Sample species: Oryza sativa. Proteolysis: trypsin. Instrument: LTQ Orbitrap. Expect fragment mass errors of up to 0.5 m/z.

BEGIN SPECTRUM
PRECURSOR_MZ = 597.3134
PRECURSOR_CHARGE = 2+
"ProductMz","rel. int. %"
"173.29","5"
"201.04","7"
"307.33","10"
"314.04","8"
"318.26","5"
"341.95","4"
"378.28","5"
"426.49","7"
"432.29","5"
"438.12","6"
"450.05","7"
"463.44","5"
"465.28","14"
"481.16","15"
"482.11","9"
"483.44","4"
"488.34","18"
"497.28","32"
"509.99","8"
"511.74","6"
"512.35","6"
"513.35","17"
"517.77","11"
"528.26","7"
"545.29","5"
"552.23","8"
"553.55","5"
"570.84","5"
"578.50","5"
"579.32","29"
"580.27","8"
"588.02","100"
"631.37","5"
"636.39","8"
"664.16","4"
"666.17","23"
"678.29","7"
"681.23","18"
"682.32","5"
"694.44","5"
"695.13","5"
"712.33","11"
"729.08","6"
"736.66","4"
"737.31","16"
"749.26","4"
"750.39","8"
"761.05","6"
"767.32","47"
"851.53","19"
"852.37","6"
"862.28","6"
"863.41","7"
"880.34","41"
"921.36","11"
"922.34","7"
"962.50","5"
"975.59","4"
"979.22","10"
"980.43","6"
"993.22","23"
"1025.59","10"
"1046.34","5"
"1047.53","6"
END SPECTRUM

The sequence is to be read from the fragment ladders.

The precursor sits at m/z 597.3134 with charge 2+, so the neutral mass is 1192.612 Da.

y ions read from the C-terminal end; the starting point is water plus a proton (19.018):
y2 307.33: +288.31 = a gap that fits C(+57.02) + K/Q (order open)
y3 378.28: +70.95 = A
y4 465.28: +87.00 = S
y5 552.23: +86.95 = S
y6 666.17: +113.94 = N
y7 767.32: +101.15 = T
y8 880.34: +113.02 = L/I
y9 993.22: +112.88 = L/I
What remains between the final y ion and the whole peptide (MH+)? 200.40 = a gap that fits A + E, or L/I + S, or T + V (order open)

Stepping through the b ions from the N-terminus, beginning from a proton (1.007):
b2 201.04: +200.03 = a gap that fits A + E, or L/I + S, or T + V (order open)
b3 314.04: +113.00 = L/I
b5 528.26: +214.22 = a gap that fits D + V, or L/I + T (order open)
b ion 1047.53: +519.27 = residues not identified by this step
Taking water and the last b ion from MH+ leaves 128.08 = K/Q

The complement of y 307.33 lies 160.23 from b 1047.53: C(+57.02)

Together the steps give <gap 200.03>LLTNSSAC(cam)(K/Q), with each open stretch written as its mass. Mass does not tell L from I, so L stands for either.

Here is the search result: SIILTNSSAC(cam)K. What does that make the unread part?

Gap 200.03 -> SI (200.116)
Total: 1192.612 Da calculated, 1192.612 Da from the precursor.

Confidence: 0.99
Fragment ions: 307.33 = y2; 378.28 = y3; 465.28 = y4; 552.23 = y5; 666.17 = y6; 767.32 = y7; 880.34 = y8; 993.22 = y9; 497.28 = y9 2+; 201.04 = b2; 314.04 = b3; 528.26 = b5; 1047.53 = b10; 749.26 = y7-H2O; 862.28 = y8-H2O; 863.41 = y8-NH3; 488.34 = y9-H2O 2+; 712.33 = b7-NH3; 588.02 = precursor-H2O 2+